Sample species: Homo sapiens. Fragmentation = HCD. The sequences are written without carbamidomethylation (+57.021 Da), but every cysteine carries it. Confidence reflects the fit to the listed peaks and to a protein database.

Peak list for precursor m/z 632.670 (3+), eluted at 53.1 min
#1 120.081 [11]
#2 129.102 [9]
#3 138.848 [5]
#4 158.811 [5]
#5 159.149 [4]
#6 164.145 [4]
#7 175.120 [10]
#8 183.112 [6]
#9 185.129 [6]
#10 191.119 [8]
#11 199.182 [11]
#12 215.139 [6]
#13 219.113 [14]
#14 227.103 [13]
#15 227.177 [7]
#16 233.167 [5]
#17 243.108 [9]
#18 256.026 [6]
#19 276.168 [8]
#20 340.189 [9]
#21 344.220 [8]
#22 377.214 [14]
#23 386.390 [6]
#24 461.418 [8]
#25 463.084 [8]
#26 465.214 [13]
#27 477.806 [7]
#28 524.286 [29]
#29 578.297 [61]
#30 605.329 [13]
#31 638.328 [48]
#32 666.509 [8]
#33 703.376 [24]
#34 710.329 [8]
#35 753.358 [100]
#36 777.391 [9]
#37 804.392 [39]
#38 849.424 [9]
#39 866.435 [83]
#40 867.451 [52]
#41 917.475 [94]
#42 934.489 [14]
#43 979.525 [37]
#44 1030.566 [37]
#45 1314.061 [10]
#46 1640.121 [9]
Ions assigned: y1 +R 175.120, y2 +T 276.168, y3 +T 377.214, y4 +F 524.286, y5 +N 638.328, y6 +N[Deamidated] 753.358, y7 +L 866.435, y8 +I 979.525, b4 465.214, b5 +I 578.297, b7 +PE 804.392, b8 +I 917.475, b9 +I 1030.566, y7-NH3 849.424, internal-II-CO 199.182, internal-PE 227.103, internal-II 227.177, internal-IPE 340.189, imm. F 120.081
Peptide call: PTEHIPEIILN[Deamidated]NFTTR (very likely)
Modified residues: deamidation on N11
Elemental formula: C85H134N22O27
Intensity explained: 70%
Bond coverage: 11 of 15
Protein: Ribosome production factor 1 (RPF1, Q9H9Y2)
Organism: Homo sapiens
Neutral mass: 1894.988 Da